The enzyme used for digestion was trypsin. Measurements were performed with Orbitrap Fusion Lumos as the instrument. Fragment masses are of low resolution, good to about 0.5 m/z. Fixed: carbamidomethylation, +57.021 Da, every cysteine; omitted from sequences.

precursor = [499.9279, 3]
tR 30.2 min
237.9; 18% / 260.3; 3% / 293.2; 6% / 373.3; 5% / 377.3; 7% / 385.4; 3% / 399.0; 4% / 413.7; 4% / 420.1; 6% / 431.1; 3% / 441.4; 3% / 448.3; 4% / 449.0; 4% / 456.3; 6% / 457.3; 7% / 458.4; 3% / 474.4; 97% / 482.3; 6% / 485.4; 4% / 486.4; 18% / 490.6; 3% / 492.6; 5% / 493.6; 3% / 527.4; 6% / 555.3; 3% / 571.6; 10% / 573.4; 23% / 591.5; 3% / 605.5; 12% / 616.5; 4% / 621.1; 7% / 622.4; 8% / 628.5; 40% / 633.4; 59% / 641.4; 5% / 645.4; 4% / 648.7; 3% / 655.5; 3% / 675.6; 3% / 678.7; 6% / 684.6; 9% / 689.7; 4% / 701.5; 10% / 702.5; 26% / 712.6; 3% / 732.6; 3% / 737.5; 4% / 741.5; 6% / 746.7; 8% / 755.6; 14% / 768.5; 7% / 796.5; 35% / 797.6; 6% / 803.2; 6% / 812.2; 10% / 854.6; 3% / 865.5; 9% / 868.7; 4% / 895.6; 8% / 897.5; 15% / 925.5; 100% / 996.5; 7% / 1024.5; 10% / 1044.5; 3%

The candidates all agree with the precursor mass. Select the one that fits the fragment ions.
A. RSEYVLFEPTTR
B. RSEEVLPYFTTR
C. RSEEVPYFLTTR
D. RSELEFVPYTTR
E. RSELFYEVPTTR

RSELFYEVPTTR, listed as E. Per candidate, the matched b and y ions number 7 for A, 5 for B, 7 for C, 4 for D and 13 for E.

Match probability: 99%
Annotation: y4 2+ at 237.9, b3 at 373.3, y3 at 377.3, y4-H2O at 456.3, y4-NH3 at 457.3, y4 at 474.4, b4 at 486.4, y5 at 573.4, a5 at 605.5, b5 at 633.4, y6 at 702.5, b6 at 796.5, b6 M+1 at 797.6, y7 at 865.5, a7 at 897.5, b7 at 925.5, b8 at 1024.5